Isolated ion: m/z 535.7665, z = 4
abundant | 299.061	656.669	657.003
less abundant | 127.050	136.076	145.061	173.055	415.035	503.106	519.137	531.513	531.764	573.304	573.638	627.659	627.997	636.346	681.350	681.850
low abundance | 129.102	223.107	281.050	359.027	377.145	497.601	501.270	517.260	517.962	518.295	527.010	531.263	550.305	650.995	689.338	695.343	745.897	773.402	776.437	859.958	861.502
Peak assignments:
* 656.669 = y16+++
* 573.638 = y14+++ 13C
* 531.513 = p-NH3++++
* 173.055 = b2
* 573.304 = y14+++
* 681.850 = y11++ 13C
* 627.659 = y15+++
* 636.346 = y5
* 681.350 = y11++
* 531.764 = p-NH3++++ 13C
* 145.061 = a2
* 136.076 = imm. Y
* 773.402 = y6
* 550.305 = y9++
* 531.263 = p-H2O++++
Sequence: GDSYDLKDFVNLHSFQVR
P(correct): 90%
Runners-up: none close
Molecular formula: C96H142N26O30; Intensity explained: 35%; Bonds covered: 7 of 17; From protein: Proto-oncogene vav (VAV1, P15498); Position in protein: 438-455

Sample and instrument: The sample comes from Homo sapiens. Digestion enzyme: trypsin. Fragmentation | HCD.